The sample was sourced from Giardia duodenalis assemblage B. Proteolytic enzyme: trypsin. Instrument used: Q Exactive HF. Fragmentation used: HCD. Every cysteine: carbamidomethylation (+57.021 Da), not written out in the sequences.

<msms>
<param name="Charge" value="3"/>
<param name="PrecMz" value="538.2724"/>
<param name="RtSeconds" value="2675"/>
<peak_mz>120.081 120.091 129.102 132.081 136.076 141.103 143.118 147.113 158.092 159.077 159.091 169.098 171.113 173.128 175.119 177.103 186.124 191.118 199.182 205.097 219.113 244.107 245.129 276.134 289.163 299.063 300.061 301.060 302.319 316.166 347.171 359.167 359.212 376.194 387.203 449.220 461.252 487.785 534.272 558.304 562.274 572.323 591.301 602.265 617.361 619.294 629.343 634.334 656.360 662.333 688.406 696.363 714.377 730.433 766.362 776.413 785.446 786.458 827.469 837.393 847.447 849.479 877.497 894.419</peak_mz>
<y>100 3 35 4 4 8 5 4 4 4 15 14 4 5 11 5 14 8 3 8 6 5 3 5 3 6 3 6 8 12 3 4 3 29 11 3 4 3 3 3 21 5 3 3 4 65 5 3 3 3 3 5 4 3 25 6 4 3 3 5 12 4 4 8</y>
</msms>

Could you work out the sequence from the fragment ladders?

Precursor: m/z 538.2724; charge: 3+; neutral mass: 1611.795 Da.

The y series is read from the C-terminus and starts from water plus a proton (19.018):
y1 175.119: +156.101 = R
y2 289.163: +114.044 = N
y3 376.194: +87.031 = S
y4 562.274: +186.080 = W
y5 619.294: +57.020 = G
y6 766.362: +147.068 = F
y7 837.393: +71.031 = A
y8 894.419: +57.026 = G
Last y -> MH+ (whole peptide): 718.38 = an unresolved gap

b ladder, starting at 1.007 for a proton, read from the N-terminus:
b2 186.124: +185.117 = tentatively G + K, order unknown
b 572.323: +386.199 = an unresolved gap
b 776.413: +204.090 = tentatively F + G, order unknown
b 847.447: +71.034 = A

Between the cleavages of b 572.323 and y 894.419, by the precursor mass: 147.07 = F

Sequence with mass gaps: <gap 185.117><gap 386.199>FGAFGWSNR.

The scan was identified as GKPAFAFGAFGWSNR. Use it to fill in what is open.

185.117 = GK (calculated 185.116)
386.199 = PAFA (calculated 386.195)
The peptide's calculated mass is 1611.795 Da.

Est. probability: 0.99
Fragment assignments: F immonium (120.081) | y(1)-NH3+ (158.092) | W immonium (159.091) | b(2)-NH3+ (169.098) | y(1)+ (175.119) | internal FG-CO (177.103) | b(2)+ (186.124) | internal AF-CO (191.118) | internal FG (205.097) | internal AF (219.113) | internal GW (244.107) | internal AFG (276.134) | y(2)+ (289.163) | internal PAF (316.166) | internal AFGA (347.171) | y(3)-NH3+ (359.167) | y(3)+ (376.194) | internal PAFA (387.203) | internal PAFAF (534.272) | y(4)+ (562.274) | b(6)+ (572.323) | y(5)-NH3+ (602.265) | y(5)+ (619.294) | y(6)+ (766.362) | b(8)+ (776.413) | y(7)+ (837.393) | b(9)+ (847.447) | y(8)+ (894.419)